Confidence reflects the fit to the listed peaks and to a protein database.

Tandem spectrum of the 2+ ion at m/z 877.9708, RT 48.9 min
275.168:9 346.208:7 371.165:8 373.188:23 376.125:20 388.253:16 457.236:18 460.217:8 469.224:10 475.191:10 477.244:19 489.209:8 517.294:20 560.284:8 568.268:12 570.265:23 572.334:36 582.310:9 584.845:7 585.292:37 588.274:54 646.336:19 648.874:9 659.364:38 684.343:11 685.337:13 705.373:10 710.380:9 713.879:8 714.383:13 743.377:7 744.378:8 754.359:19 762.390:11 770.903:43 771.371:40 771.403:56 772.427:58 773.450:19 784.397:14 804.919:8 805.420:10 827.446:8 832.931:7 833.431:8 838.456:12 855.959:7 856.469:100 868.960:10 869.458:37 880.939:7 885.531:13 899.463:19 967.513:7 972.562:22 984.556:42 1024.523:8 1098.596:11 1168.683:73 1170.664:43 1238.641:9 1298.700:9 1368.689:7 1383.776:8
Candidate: TINQQWKPIEELQK
Assignment confidence: 0.99
PTMs: none | Elemental formula: C79H127N21O24 | Monoisotopic mass: 1753.9363 Da | Share of listed intensity explained: 50% | Bonds covered: 12 of 13 | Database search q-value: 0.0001 | Specificity: one end was not made by the enzyme | Order taken from the database: P8-I9
Interpreted peaks: y7 (856.469), y12²⁺ iso1 (771.403), y12²⁺ (770.903), y8 (984.556), b6 (771.371), prec-NH3²⁺ (869.458), b5 (585.292), y4 (517.294), y5 (646.336), b7 (899.463), b4 (457.236), y3 (388.253), y11²⁺ iso1 (714.383), b5-NH3 (568.268), y7-H2O (838.456), b11²⁺ (684.343), y12-NH3²⁺ (762.390), y11-NH3²⁺ (705.373), int(PIEE) (469.224), prec-H2O²⁺ (868.960), b13²⁺ iso1 (805.420), y10 (1298.700), int(PIEEL) (582.310), b10 (1238.641), y2 (275.168), b13²⁺ (804.919), y11²⁺ (713.879), int(NQQ) (371.165), y13²⁺ (827.446), a6 (743.377)

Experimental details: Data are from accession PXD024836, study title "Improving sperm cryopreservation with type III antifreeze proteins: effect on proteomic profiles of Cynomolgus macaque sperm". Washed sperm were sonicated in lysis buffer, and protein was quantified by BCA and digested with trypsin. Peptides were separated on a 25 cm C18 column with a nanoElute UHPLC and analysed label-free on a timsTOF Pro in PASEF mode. Recorded for this sample: organism: Macaca fascicularis; material: sperm. enzyme=trypsin. Run on timsTOF Pro.